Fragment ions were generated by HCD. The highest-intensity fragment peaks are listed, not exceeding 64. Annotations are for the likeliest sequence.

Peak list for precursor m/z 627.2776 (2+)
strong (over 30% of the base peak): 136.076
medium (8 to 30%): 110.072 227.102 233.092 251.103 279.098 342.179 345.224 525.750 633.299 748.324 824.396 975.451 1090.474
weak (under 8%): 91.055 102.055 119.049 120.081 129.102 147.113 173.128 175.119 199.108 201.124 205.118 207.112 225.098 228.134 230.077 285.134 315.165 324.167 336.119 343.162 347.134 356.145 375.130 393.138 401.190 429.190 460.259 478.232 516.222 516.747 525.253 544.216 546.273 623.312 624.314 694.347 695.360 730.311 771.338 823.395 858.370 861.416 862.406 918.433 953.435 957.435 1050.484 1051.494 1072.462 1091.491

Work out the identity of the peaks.
y(2) = 205.118; y(3) = 342.179; y(5) = 546.273; y(6) = 633.299; y(7) = 748.324; y(8) = 861.416; y(9) = 918.433; y(10) = 975.451; y(11) = 1090.474; b(2) = 279.098; b(3) = 336.119; b(4) = 393.138; y(3)-H2O = 324.167; y(7)-H2O = 730.311; y(10)-H2O = 957.435; y(11)-H2O = 1072.462; b(4)-H2O = 375.130; b(10)-H2O++ = 516.222; a(2) = 251.103; internal HS = 225.098; internal GGL = 228.134; internal DGG = 230.077; internal FH = 285.134; internal DGGL = 343.162; internal SGFH = 429.190; immonium H = 110.072; immonium F = 120.081; immonium Y = 136.076

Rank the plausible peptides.
YDGGLDSGFHSV (99%)